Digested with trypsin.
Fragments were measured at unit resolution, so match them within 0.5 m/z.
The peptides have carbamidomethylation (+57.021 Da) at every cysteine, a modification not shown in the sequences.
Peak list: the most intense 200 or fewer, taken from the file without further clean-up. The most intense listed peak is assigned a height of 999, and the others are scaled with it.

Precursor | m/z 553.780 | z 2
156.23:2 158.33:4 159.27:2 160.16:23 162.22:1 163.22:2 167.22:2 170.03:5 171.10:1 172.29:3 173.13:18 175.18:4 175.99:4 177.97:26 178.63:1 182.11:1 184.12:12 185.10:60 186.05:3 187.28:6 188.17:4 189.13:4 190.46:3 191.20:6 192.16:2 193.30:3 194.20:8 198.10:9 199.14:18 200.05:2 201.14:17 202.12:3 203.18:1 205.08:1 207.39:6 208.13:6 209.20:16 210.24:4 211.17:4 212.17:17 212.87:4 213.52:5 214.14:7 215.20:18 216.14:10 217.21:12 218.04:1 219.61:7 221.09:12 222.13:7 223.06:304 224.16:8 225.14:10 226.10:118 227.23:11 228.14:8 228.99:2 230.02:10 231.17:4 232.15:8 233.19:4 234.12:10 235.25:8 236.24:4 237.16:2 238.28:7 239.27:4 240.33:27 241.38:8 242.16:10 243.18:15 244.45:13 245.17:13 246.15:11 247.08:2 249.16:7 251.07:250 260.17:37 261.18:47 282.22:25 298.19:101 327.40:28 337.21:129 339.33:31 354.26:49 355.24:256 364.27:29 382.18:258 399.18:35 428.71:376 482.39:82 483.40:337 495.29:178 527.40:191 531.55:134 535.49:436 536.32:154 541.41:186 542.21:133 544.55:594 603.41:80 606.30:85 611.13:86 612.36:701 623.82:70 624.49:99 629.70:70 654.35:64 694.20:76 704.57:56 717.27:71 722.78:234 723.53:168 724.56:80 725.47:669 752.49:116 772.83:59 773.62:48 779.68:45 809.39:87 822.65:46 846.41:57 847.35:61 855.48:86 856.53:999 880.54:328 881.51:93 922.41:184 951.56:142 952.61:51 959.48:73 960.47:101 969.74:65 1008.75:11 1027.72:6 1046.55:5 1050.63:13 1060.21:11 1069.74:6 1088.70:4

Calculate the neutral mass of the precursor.
The calculation (m/z − 1.00728) × 2 returns 1105.545 Da.

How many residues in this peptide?
It has 9 residues.

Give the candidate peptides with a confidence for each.
SYMLEQGIR[Label:13C(6)15N(4)] (confidence 99%)

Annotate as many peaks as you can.
856.53,y7
612.36,y5
725.47,y6
544.55,parent-H2O(2+)
428.71,y7(2+)
483.40,y4
223.06,a2
382.18,b3
355.24,y3
251.07,b2
922.41,b8
495.29,b4
337.21,y3-H2O
752.49,b6
298.19,y2
809.39,b7
606.30,b5-H2O
185.10,y1
364.27,b3-H2O

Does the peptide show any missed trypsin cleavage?
Missed cleavages: none.

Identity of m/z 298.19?
The ion at m/z 298.19 is y2, corresponding to the last 2 residues (IR), charge 1+.

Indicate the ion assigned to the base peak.
The peak at m/z 856.53 comes from y7, that is, the last 7 residues (MLEQGIR), charge 1+.